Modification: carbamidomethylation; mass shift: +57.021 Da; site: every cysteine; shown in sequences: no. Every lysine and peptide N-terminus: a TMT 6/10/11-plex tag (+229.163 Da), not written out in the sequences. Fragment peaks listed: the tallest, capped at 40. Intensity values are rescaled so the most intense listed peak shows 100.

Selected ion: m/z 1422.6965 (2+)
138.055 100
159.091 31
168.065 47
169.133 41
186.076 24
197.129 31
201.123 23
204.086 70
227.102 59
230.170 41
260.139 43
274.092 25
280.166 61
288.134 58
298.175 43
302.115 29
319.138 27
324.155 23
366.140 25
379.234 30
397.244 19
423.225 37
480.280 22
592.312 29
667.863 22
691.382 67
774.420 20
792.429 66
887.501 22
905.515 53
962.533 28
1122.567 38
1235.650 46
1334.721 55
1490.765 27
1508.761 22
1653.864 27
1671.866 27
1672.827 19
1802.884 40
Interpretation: SSSTVTLGCLVSSYMPEPVTVTWN, probability 0.99
Mods: only the fixed ones; Precursor error: -4.9 ppm; Cleavages seen: 12 of 23; Order taken from the database: S1-T4, P16-T22, W23-N24
Peak labels:
138.055 100 ?
159.091 31 imm. W
168.065 47 ?
169.133 41 PV-CO internal
186.076 24 ?
197.129 31 PV internal
201.123 23 TV internal
204.086 70 ?
227.102 59 PE internal
230.170 41 tag ion
260.139 43 TW-CO internal
274.092 25 ?
280.166 61 PVT-H2O internal
288.134 58 TW internal
298.175 43 PVT internal
302.115 29 y2-NH3+
319.138 27 y2+
324.155 23 PEP internal
366.140 25 ?
379.234 30 ?
397.244 19 PVTV internal
423.225 37 PEPV internal
480.280 22 ?
592.312 29 b4+
667.863 22 ?
691.382 67 b5+
774.420 20 b6-H2O+
792.429 66 b6+
887.501 22 b7-H2O+
905.515 53 b7+
962.533 28 b8+
1122.567 38 b9+
1235.650 46 b10+
1334.721 55 b11+
1490.765 27 b13-H2O+
1508.761 22 b13+
1653.864 27 ?
1671.866 27 b14+
1672.827 19 ?
1802.884 40 b15+

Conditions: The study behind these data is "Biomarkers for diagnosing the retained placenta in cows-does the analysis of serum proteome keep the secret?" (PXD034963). This sample is of Bos taurus origin. Recorded for this sample: material: serum; time: 12-24 h after calving; mixed groups: retained placenta and physiologic puerperium samples plus pooled internal standard. Cleaved with trypsin. The experiment used Q Exactive as its mass spectrometer.